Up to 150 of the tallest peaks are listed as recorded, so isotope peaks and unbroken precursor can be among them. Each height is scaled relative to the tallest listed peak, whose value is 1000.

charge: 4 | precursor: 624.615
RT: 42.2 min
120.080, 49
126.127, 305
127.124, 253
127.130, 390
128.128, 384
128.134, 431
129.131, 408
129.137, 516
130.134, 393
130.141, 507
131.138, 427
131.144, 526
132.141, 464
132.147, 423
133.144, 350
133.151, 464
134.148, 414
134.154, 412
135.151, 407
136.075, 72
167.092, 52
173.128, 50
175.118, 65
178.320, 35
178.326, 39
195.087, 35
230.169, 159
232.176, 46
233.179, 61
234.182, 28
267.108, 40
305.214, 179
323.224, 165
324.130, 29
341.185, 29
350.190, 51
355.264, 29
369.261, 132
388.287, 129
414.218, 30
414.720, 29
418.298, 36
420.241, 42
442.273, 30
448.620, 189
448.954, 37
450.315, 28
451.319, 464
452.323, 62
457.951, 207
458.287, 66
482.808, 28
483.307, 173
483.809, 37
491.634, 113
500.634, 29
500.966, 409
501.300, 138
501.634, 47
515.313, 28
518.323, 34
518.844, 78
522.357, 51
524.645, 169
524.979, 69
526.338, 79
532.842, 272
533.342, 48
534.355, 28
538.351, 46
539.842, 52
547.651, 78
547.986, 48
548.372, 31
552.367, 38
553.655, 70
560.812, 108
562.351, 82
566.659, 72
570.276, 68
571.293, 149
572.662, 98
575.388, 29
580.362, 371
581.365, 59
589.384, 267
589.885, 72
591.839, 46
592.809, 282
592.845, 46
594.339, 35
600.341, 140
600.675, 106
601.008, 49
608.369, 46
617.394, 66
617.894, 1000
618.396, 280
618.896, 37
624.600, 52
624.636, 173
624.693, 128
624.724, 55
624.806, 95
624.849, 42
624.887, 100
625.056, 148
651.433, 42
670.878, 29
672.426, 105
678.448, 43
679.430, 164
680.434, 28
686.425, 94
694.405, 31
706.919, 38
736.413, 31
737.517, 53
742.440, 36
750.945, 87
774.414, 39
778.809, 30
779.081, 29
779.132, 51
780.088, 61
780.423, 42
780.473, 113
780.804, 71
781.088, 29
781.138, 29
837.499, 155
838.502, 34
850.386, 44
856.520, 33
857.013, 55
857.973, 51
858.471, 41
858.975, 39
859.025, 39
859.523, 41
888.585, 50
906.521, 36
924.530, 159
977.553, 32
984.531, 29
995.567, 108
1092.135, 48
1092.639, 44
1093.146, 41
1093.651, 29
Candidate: (tmtpro)-K(tmtpro)PMVLGHEASGTVEK(tmtpro) (prob. 99%)
PTMs: a TMTpro tag on the N-terminus, a TMTpro tag on K1 and a TMTpro tag on K15 | Elemental formula: C92[13C]21H190N22[15N]6O31S | Calculated mass: 2494.4399 Da | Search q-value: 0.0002 | Observed mass: 2494.431 Da
What each peak is: 617.894: b6(2+), 131.144: tag reporter, 129.137: tag reporter, 130.141: tag reporter, 132.141: tag reporter, 133.151: tag reporter, 451.319: y1, 128.134: tag reporter, 131.138: tag reporter, 132.147: tag reporter, 134.148: tag reporter, 134.154: tag reporter, 500.966: b8(3+), 129.131: tag reporter, 135.151: tag reporter, 130.134: tag reporter, 127.130: tag reporter, 128.128: tag reporter, 580.362: y2, 133.144: tag reporter, 126.127: tag reporter, 618.396: b6(2+) 13C, 532.842: b4(2+), 589.384: b5(2+), 127.124: tag reporter, 457.951: b7(3+), 305.214: cleaved tag, 483.307: b3(2+), 524.645: b9(3+), 679.430: y3, 924.530: y6, 837.499: y5, 501.300: b8(3+) 13C, 369.261: b1(2+), 780.473: y4, 995.567: y7, 572.662: b11(3+), 686.425: b7(2+), 750.945: b8(2+), 562.351: y2-H2O, 589.885: b5(2+) 13C, 553.655: b10(3+), 524.979: b9(3+) 13C, 458.287: b7(3+) 13C, 452.323: y1 13C, 581.365: y2 13C, 737.517: b1, 167.092: GH-CO internal, 533.342: b4(2+) 13C, 501.634: b8(3+) 13C2, 267.108: HE internal, 483.809: b3(2+) 13C, 618.896: b6(2+) 13C2, 906.521: y6-H2O, 195.087: GH internal, 838.502: y5 13C, 977.553: y7-H2O, 324.130: GHE internal, 680.434: y3 13C

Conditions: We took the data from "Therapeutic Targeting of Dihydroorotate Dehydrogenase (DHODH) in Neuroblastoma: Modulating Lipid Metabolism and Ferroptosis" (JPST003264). Derived from Homo sapiens. Conditions of this sample: strain: SK-N-BE(2)C; material: cells; medium: DMEM with 10% fetal bovine serum; mixed conditions: Regorafenib vs DMSO vehicle, DHODH shRNA knockdown vs LacZ control; fraction: fraction 7. Proteins were cut into peptides with trypsin. Acquisition details: instrument Orbitrap Fusion Lumos, fragmentation HCD.